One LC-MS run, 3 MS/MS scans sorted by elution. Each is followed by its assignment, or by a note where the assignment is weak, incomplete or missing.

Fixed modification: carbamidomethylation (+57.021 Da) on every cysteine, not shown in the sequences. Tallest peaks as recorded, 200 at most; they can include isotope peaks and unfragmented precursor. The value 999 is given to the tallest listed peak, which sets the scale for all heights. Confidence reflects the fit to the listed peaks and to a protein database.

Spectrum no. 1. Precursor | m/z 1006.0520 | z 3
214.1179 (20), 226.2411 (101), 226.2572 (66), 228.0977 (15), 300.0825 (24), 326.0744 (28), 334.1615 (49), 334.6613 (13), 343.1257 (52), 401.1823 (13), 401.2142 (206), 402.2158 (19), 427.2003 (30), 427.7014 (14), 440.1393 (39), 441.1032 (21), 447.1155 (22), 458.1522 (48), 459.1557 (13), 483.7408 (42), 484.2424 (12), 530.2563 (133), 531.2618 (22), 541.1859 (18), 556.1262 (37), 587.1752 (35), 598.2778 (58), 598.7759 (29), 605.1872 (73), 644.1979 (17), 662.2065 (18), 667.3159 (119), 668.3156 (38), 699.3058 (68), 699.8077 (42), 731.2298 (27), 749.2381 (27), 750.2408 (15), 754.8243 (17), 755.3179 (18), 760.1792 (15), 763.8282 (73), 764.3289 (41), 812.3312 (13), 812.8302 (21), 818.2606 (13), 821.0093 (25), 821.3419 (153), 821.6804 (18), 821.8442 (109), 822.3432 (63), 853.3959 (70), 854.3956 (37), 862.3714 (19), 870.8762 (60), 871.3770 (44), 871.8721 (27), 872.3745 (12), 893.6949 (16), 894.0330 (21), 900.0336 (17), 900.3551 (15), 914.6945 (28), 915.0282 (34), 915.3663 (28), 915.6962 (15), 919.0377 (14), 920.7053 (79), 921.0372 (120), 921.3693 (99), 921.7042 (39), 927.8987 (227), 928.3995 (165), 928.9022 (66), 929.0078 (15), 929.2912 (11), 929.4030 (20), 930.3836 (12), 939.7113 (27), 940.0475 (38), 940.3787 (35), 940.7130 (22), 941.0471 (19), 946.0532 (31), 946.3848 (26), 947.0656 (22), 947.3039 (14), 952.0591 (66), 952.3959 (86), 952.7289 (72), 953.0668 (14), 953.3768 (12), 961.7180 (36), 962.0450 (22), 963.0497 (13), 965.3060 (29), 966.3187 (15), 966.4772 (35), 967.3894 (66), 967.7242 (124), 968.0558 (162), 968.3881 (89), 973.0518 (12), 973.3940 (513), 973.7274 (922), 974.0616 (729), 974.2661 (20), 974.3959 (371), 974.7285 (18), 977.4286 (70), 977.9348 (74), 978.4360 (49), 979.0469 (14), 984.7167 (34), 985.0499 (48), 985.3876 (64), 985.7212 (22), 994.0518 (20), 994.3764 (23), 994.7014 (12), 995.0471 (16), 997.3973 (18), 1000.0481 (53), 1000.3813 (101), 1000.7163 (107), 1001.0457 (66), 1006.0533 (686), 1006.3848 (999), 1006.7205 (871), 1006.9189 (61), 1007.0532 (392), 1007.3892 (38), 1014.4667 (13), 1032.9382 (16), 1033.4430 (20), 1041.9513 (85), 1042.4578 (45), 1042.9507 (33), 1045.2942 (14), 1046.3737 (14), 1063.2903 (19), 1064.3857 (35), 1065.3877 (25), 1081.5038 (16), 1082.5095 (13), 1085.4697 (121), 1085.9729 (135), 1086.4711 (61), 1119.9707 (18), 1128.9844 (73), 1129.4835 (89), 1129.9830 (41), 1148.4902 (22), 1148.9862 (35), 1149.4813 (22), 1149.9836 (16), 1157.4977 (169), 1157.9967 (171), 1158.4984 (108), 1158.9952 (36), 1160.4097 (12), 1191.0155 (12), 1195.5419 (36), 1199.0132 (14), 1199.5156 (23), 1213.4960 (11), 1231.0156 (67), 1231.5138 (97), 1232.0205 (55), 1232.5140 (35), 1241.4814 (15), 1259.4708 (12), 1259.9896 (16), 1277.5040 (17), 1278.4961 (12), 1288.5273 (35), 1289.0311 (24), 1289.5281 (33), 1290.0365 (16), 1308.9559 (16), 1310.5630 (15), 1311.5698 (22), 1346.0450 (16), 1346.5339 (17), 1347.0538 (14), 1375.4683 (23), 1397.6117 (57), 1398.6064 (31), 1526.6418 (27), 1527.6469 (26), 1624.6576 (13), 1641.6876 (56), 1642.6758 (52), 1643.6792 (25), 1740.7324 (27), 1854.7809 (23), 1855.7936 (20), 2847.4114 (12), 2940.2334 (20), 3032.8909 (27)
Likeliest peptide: T[Phospho]GSDDM[Oxidation]GSSEVNVDESDNDLWHEPER (50%); or TGS[Phospho]DDM[Oxidation]GSSEVNVDESDNDLWHEPER (45%)
Neutral mass: 3015.134 Da
Explained peaks (first sequence):
| m/z | ion |
|---|---|
| 401.21 | y3 |
| 530.26 | y4 |
| 667.32 | y5 |
| 334.16 | y5^2+ |
| 853.40 | y6 |
| 427.20 | y6^2+ |
| 966.48 | y7 |
| 483.74 | y7^2+ |
| 1081.50 | y8 |
| 1195.54 | y9 |
| 598.28 | y9^2+ |
| 1310.56 | y10 |
| 1397.61 | y11 |
| 699.31 | y11^2+ |
| 1526.64 | y12 |
| 763.83 | y12^2+ |
| 1641.69 | y13 |
| 821.34 | y13^2+ |
| 1740.73 | y14 |
| 870.88 | y14^2+ |
| 1854.78 | y15 |
| 927.90 | y15^2+ |
| 977.43 | y16^2+ |
| 1041.95 | y17^2+ |
| 1085.47 | y18^2+ |
| 1128.98 | y19^2+ |
| 1157.50 | y20^2+ |
| 1231.02 | y21^2+ |
| 1288.53 | y22^2+ |
| 1346.05 | y23^2+ |
| 326.07 | b3 |
| 441.10 | b4 |
| 556.13 | b5 |
| 760.18 | b7 |
| 1063.29 | b10 |
| 1375.47 | b13 |
| 754.82 | y12-H2O^2+ |
| 755.32 | y12-NH3^2+ |
| 1624.66 | y13-NH3 |
| 812.33 | y13-H2O^2+ |
| 812.83 | y13-NH3^2+ |
| 862.37 | y14-NH3^2+ |
| 1032.94 | y17-H2O^2+ |
| 1119.97 | y19-H2O^2+ |
| 1148.49 | y20-H2O^2+ |
| 1148.99 | y20-NH3^2+ |
| 1199.01 | y21-CH4SO^2+ |
| 228.10 | b3-H3PO4 |
| 343.13 | b4-H3PO4 |
| 458.15 | b5-H3PO4 |
| 605.19 | b6-H3PO4 |
| 662.21 | b7-H3PO4 |
| 749.24 | b8-H3PO4 |
| 965.31 | b10-H3PO4 |
| 1064.39 | b11-H3PO4 |
| 1277.50 | b13-H3PO4 |
| 1259.47 | b23-H3PO4^2+ |
| 973.39 | precursor-H3PO4^3+ |
| 984.72 | precursor-CH4SO^3+ |
| 1000.05 | precursor-H2O^3+ |
| 1006.05 | precursor^3+ |
| 214.12 | internal VN |
| 334.66 | y5^2+ isotope |
| 402.22 | y3 isotope |
| 427.70 | y6^2+ isotope |
| 459.16 | b5-H3PO4 isotope |
| 484.24 | y7^2+ isotope |
| 531.26 | y4 isotope |
| 598.78 | y9^2+ isotope |
| 668.32 | y5 isotope |
| 699.81 | y11^2+ isotope |
| 750.24 | b8-H3PO4 isotope |
| 764.33 | y12^2+ isotope |
| 821.84 | y13^2+ isotope |
| 822.34 | y13^2+ 2nd isotope |
| 854.40 | y6 isotope |
| 871.38 | y14^2+ isotope |
| 871.87 | y14^2+ 2nd isotope |
| 872.37 | y14^2+ 3rd isotope |
| 928.40 | y15^2+ isotope |
| 928.90 | y15^2+ 2nd isotope |
| 929.40 | y15^2+ 3rd isotope |
| 973.73 | precursor-H3PO4^3+ isotope |
| 974.06 | precursor-H3PO4^3+ 2nd isotope |
| 974.40 | precursor-H3PO4^3+ 3rd isotope |
| 977.93 | y16^2+ isotope |
| 978.44 | y16^2+ 2nd isotope |
| 985.05 | precursor-CH4SO^3+ isotope |
| 985.39 | precursor-CH4SO^3+ 2nd isotope |
| 985.72 | precursor-CH4SO^3+ 3rd isotope |
| 1000.38 | precursor-H2O^3+ isotope |
| 1000.72 | precursor-H2O^3+ 2nd isotope |
| 1001.05 | precursor-H2O^3+ 3rd isotope |
| 1006.38 | precursor^3+ isotope |
| 1006.72 | precursor^3+ 2nd isotope |
| 1007.05 | precursor^3+ 3rd isotope |
| 1033.44 | y17-H2O^2+ isotope |
| 1042.46 | y17^2+ isotope |
| 1042.95 | y17^2+ 2nd isotope |
| 1065.39 | b11-H3PO4 isotope |
| 1082.51 | y8 isotope |
| 1085.97 | y18^2+ isotope |
| 1086.47 | y18^2+ 2nd isotope |
| 1129.48 | y19^2+ isotope |
| 1129.98 | y19^2+ 2nd isotope |
| 1149.48 | y20-NH3^2+ isotope |
| 1149.98 | y20-NH3^2+ 2nd isotope |
| 1158.00 | y20^2+ isotope |
| 1158.50 | y20^2+ 2nd isotope |
| 1159.00 | y20^2+ 3rd isotope |
| 1199.52 | y21-CH4SO^2+ isotope |
| 1231.51 | y21^2+ isotope |
| 1232.02 | y21^2+ 2nd isotope |
| 1232.51 | y21^2+ 3rd isotope |
| 1289.03 | y22^2+ isotope |
| 1289.53 | y22^2+ 2nd isotope |
| 1290.04 | y22^2+ 3rd isotope |
| 1311.57 | y10 isotope |
| 1398.61 | y11 isotope |
| 1527.65 | y12 isotope |
| 1855.79 | y15 isotope |

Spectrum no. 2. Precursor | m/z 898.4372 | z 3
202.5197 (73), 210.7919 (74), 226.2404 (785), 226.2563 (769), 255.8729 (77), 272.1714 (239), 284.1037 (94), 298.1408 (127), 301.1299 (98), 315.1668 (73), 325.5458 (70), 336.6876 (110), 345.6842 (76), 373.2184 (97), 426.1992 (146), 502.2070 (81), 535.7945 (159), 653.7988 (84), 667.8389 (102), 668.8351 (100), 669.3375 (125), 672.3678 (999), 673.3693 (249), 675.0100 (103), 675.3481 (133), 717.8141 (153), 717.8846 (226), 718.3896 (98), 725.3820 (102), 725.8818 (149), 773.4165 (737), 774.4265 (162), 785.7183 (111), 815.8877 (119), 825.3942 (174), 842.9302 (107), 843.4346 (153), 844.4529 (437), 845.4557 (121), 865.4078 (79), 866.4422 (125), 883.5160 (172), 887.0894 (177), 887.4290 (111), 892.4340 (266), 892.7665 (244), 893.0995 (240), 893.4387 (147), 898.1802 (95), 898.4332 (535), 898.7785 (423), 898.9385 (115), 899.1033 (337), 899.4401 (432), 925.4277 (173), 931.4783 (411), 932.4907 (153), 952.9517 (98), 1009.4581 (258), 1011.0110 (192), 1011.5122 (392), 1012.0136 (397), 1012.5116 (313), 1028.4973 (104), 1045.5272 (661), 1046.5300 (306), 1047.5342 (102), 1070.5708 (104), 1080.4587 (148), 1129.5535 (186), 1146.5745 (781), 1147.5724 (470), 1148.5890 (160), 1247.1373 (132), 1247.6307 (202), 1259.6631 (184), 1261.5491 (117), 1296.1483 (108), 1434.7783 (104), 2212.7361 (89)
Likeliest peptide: WNSNS[Phospho]IKVPEAQITNSATPTTTPR (75%); or WNS[Phospho]NSIKVPEAQITNSATPTTTPR (25%)
Neutral mass: 2692.290 Da
Explained peaks (first sequence):
| m/z | ion |
|---|---|
| 272.17 | y2 |
| 373.22 | y3 |
| 672.37 | y6 |
| 336.69 | y6^2+ |
| 773.42 | y7 |
| 844.45 | y8 |
| 931.48 | y9 |
| 1045.53 | y10 |
| 1146.57 | y11 |
| 1259.66 | y12 |
| 842.93 | y16^2+ |
| 301.13 | b2 |
| 502.21 | b4 |
| 1009.46 | b8 |
| 653.80 | b11^2+ |
| 925.43 | b16^2+ |
| 1028.50 | y10-NH3 |
| 1129.55 | y11-NH3 |
| 284.10 | b2-NH3 |
| 725.38 | b13-H3PO4^2+ |
| 815.89 | b14-H2O^2+ |
| 1011.01 | b19-H3PO4^2+ |
| 892.43 | precursor-H2O^3+ |
| 898.43 | precursor^3+ |
| 298.14 | internal PEA |
| 426.20 | internal PEAQ |
| 673.37 | y6 isotope |
| 725.88 | b13-H3PO4^2+ isotope |
| 774.43 | y7 isotope |
| 843.43 | y16^2+ isotope |
| 845.46 | y8 isotope |
| 892.77 | precursor-H2O^3+ isotope |
| 893.10 | precursor-H2O^3+ 2nd isotope |
| 893.44 | precursor-H2O^3+ 3rd isotope |
| 1011.51 | b19-H3PO4^2+ isotope |
| 1012.01 | b19-H3PO4^2+ 2nd isotope |
| 1012.51 | b19-H3PO4^2+ 3rd isotope |
| 1046.53 | y10 isotope |
| 1047.53 | y10 2nd isotope |
| 1147.57 | y11 isotope |

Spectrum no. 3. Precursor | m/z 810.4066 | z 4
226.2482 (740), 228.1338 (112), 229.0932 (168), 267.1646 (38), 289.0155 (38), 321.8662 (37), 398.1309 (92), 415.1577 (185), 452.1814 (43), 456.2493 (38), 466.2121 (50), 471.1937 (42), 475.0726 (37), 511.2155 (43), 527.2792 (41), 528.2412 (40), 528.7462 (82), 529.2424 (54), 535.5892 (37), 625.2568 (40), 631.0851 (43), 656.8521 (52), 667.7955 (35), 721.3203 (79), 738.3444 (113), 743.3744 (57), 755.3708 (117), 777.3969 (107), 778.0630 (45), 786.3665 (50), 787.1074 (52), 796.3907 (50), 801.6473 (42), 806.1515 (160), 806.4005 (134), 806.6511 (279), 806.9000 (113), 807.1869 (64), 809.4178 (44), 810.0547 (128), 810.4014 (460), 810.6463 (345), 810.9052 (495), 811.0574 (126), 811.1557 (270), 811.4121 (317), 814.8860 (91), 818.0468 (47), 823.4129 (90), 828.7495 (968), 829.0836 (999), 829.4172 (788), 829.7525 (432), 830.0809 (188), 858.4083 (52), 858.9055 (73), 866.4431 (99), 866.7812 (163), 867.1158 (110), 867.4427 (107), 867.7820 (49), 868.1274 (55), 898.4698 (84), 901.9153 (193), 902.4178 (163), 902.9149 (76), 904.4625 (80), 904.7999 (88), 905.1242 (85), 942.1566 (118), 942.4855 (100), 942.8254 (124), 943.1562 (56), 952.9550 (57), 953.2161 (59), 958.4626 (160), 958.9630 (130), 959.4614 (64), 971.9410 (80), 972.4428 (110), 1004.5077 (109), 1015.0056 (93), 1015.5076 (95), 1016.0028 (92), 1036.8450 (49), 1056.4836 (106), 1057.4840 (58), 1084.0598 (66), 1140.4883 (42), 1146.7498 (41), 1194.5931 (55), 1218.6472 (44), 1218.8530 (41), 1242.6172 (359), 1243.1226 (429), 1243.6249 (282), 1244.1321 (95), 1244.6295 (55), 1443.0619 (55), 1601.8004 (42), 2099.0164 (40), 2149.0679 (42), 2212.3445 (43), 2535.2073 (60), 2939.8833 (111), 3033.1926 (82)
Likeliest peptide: NNGELNLPGSTLILSSSVEKEPSSHQGSGSGR (90%)
Monoisotopic mass: 3237.5862 Da | Neutral mass: 3237.597 Da
Explained peaks:
| m/z | ion |
|---|---|
| 1056.48 | y11 |
| 528.75 | y11^2+ |
| 814.89 | y16^2+ |
| 858.41 | y17^2+ |
| 901.92 | y18^2+ |
| 958.46 | y19^2+ |
| 1015.01 | y20^2+ |
| 777.40 | y23^3+ |
| 796.39 | y24^3+ |
| 1242.62 | y25^2+ |
| 828.75 | y25^3+ |
| 866.44 | y26^3+ |
| 904.46 | y27^3+ |
| 942.16 | y28^3+ |
| 229.09 | b2 |
| 415.16 | b4 |
| 528.24 | b5 |
| 755.37 | b7 |
| 398.13 | b4-NH3 |
| 511.22 | b5-NH3 |
| 625.26 | b6-NH3 |
| 738.34 | b7-NH3 |
| 806.15 | precursor-NH3^4+ |
| 810.40 | precursor^4+ |
| 228.13 | internal LN |
| 456.25 | internal PGSTL |
| 806.40 | precursor-NH3^4+ isotope |
| 806.65 | precursor-NH3^4+ 2nd isotope |
| 806.90 | precursor-NH3^4+ 3rd isotope |
| 810.65 | precursor^4+ isotope |
| 829.08 | y25^3+ isotope |
| 829.42 | y25^3+ 2nd isotope |
| 829.75 | y25^3+ 3rd isotope |
| 858.91 | y17^2+ isotope |
| 866.78 | y26^3+ isotope |
| 867.12 | y26^3+ 2nd isotope |
| 867.44 | y26^3+ 3rd isotope |
| 902.42 | y18^2+ isotope |
| 902.91 | y18^2+ 2nd isotope |
| 904.80 | y27^3+ isotope |
| 942.49 | y28^3+ isotope |
| 942.83 | y28^3+ 2nd isotope |
| 943.16 | y28^3+ 3rd isotope |
| 958.96 | y19^2+ isotope |
| 959.46 | y19^2+ 2nd isotope |
| 1015.51 | y20^2+ isotope |
| 1016.00 | y20^2+ 2nd isotope |
| 1057.48 | y11 isotope |
| 1243.12 | y25^2+ isotope |
| 1243.62 | y25^2+ 2nd isotope |
| 1244.13 | y25^2+ 3rd isotope |

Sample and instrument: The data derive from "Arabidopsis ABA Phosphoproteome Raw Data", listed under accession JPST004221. Sample source (organism): Arabidopsis thaliana. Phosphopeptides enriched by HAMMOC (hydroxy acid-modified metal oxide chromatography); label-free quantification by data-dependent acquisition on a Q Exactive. Sample conditions: strain: Col-0; genotype: wild type; material: root; treatment: abscisic acid (ABA); dose: 50 µM; time: 0 min; extract: phosphopeptide enrichment (HAMMOC). Enzyme: trypsin. Spectra were acquired by HCD fragmentation; the instrument was Q Exactive.